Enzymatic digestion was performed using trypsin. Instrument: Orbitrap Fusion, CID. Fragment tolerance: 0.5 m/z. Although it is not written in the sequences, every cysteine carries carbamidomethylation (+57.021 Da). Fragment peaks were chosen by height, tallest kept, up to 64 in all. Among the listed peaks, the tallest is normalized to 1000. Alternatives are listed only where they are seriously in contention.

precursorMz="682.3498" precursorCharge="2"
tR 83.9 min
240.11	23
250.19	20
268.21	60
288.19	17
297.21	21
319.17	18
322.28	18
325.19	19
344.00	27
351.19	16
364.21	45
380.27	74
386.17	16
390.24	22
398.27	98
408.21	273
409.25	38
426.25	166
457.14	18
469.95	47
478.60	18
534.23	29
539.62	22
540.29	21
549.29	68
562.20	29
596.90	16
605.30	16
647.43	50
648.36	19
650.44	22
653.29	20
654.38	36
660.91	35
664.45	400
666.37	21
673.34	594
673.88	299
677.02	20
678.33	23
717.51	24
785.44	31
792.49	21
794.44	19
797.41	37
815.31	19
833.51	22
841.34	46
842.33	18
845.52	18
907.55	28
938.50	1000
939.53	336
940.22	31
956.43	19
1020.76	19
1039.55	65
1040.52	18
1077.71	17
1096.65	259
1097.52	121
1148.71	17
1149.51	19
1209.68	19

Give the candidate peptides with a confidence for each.
GPIGTPYEGGIFR - confident

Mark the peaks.
240.11 = a3, 268.21 = b3, 297.21 = a4, 398.27 = a5, 408.21 = b5-H2O, 426.25 = b5, 469.95 = y8++, 549.29 = y5, 673.34 = prec-H2O++, 678.33 = y6, 797.41 = b8-H2O, 841.34 = y7, 842.33 = y7 isotope, 938.50 = y8, 939.53 = y8 isotope, 1039.55 = y9, 1040.52 = y9 isotope, 1096.65 = y10, 1097.52 = y10 isotope

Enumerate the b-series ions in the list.
b3 and b5.

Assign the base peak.
Ion: y8. m/z: 938.50. Corresponds to the last 8 residues (PYEGGIFR), charge 1+.